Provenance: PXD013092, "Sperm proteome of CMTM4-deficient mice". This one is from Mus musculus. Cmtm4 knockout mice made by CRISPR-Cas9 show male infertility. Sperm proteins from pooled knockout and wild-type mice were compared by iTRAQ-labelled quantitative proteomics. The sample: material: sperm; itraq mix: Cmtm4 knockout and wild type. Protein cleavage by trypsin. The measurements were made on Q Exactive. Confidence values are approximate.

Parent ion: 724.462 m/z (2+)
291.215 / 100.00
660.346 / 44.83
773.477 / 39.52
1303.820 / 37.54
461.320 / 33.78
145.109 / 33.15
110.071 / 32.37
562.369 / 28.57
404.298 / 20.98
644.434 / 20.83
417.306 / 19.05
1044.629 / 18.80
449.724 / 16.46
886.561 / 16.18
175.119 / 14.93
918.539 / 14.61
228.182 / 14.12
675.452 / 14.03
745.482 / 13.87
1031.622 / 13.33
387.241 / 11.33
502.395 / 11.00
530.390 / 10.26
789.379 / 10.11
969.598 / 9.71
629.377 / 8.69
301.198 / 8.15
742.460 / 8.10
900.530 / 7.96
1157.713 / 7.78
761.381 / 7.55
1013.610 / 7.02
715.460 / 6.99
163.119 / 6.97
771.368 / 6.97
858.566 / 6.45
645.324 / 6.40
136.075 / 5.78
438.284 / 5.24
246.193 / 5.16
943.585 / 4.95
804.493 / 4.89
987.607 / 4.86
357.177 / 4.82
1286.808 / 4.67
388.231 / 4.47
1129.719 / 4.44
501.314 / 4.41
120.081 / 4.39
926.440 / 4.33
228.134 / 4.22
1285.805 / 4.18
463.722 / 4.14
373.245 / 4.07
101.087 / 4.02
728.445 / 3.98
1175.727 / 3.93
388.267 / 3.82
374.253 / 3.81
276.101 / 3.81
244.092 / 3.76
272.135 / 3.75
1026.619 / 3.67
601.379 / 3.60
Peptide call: (itraq4)-K(itraq4)INELTGIK(itraq4)
P(correct): 99%
PTMs: an iTRAQ 4-plex tag on the N-terminus, an iTRAQ 4-plex tag on K1 and an iTRAQ 4-plex tag on K9; Monoisotopic mass: 1446.9135 Da; Matched intensity: 62%; Cleavages seen: 8 of 8; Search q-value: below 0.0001; Protein's organism: Mus musculus; Precursor neutral mass: 1446.909 Da
Identified fragments:
ion	m/z
cleaved tag	145.109
IN internal	228.134
NE internal	244.092
y1	291.215
INE internal	357.177
b4++	387.241
y2	404.298
b1	417.306
y3	461.320
a2	502.395
b2	530.390
y4	562.369
b3	644.434
y5	675.452
prec-H2O++	715.460
a4	745.482
b4	773.477
y6	804.493
a5	858.566
b5	886.561
y7-H2O	900.530
y7	918.539
b6-H2O	969.598
b6	987.607
y8-H2O	1013.610
b7-H2O	1026.619
y8	1031.622
b7	1044.629
a8	1129.719
b8	1157.713